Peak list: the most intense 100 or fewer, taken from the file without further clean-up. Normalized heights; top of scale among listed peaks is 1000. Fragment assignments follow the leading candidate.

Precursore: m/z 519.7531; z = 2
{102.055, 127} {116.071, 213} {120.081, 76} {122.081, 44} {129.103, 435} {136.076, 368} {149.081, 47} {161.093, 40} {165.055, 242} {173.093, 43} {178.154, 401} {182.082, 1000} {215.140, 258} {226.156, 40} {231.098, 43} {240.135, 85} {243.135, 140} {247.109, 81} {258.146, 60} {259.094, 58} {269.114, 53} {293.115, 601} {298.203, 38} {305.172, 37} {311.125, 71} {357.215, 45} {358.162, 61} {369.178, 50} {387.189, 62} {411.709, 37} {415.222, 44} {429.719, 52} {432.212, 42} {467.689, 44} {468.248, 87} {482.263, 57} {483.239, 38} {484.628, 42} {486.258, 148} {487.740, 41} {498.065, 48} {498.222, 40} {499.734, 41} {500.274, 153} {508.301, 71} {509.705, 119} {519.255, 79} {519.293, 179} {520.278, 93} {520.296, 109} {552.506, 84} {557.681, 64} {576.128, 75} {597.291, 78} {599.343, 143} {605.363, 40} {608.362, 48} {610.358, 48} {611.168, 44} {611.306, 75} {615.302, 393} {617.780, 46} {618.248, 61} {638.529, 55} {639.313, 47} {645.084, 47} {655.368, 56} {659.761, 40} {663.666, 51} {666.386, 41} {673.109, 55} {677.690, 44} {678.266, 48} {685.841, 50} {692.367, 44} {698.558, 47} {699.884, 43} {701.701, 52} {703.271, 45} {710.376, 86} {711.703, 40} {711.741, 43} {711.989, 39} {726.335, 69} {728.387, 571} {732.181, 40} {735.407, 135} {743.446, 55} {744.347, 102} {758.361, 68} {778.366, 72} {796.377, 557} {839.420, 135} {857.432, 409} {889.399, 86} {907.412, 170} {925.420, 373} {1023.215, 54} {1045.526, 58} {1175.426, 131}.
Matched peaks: 182.082 -> y1 +Y; 311.125 -> y2 +E; 796.377 -> y6; 925.420 -> y7 +E; 243.135 -> b2 +LE; 500.274 -> b4 +KE; 599.343 -> b5 +V; 728.387 -> b6 +E; 857.432 -> b7 +E; 293.115 -> y2-H2O; 778.366 -> y6-H2O; 907.412 -> y7-H2O; 482.263 -> b4-H2O; 710.376 -> b6-H2O; 839.420 -> b7-H2O; 215.140 -> a2; 231.098 -> int EE-CO; 240.135 -> int EK-H2O; 258.146 -> int EK; 259.094 -> int EE; 357.215 -> int KEV; 358.162 -> int EVE; 369.178 -> int EKE-H2O; 387.189 -> int EKE; 486.258 -> int EKEV; 102.055 -> immonium E; 136.076 -> immonium Y
Interpretation: LEKEVEEY, 90%; or IEKEVEEY, 10%
The sequence fits with Ile and with Leu.
Calculated mass: 1037.4917 Da | Error: -0.1 ppm | Matched intensity: 51% | Cleavages seen: 6 of 7

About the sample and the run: The sample derives from Homo sapiens. Sample conditions: strain: HCT116; material: colon cancer cells. The peptides were measured without protease digestion. The mass spectrometer was Orbitrap Fusion Lumos.